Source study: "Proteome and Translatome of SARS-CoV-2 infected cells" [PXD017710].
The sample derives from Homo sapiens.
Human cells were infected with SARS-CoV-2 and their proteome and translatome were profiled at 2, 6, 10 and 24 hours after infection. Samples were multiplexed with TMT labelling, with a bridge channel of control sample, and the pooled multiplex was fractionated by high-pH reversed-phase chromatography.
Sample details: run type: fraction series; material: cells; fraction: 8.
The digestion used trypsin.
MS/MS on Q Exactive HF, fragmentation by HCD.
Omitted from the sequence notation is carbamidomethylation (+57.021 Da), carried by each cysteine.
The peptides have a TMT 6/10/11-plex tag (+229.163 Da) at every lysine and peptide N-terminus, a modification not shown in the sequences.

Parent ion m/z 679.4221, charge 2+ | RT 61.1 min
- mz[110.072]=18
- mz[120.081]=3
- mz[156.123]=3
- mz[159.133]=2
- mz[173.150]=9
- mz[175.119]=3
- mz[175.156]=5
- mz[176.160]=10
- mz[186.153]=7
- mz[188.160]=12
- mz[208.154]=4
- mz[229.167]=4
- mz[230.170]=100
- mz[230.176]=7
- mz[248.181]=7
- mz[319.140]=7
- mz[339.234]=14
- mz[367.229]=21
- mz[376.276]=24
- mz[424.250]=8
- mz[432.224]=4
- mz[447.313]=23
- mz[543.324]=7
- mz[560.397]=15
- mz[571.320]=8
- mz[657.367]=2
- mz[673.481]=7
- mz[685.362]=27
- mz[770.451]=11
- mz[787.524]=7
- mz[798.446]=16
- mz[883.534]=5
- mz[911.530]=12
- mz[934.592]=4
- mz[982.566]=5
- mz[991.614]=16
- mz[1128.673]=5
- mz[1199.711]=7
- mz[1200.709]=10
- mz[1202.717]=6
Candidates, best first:
#1 HGFNLLAK, 0.99
Modified residues: only the fixed ones; Calculated monoisotopic mass: 1356.8284 Da; Explained intensity: 78%; Cleavages seen: 7 of 7; Protein match: Epidermal growth factor receptor kinase substrate 8 (EPS8, Q12929); Species: Homo sapiens; Residues whose order the peaks leave open: none
Peak labels:
- 110.072: immonium H
- 120.081: immonium F
- 230.170: cleaved tag
- 319.140: internal-GFN
- 339.234: a1
- 367.229: b1
- 376.276: y1
- 424.250: b2
- 432.224: internal-GFNL
- 447.313: y2
- 543.324: a3
- 560.397: y3
- 571.320: b3
- 657.367: a4
- 673.481: y4
- 685.362: b4
- 770.451: a5
- 787.524: y5
- 798.446: b5
- 883.534: a6
- 911.530: b6
- 934.592: y6
- 982.566: b7
- 991.614: y7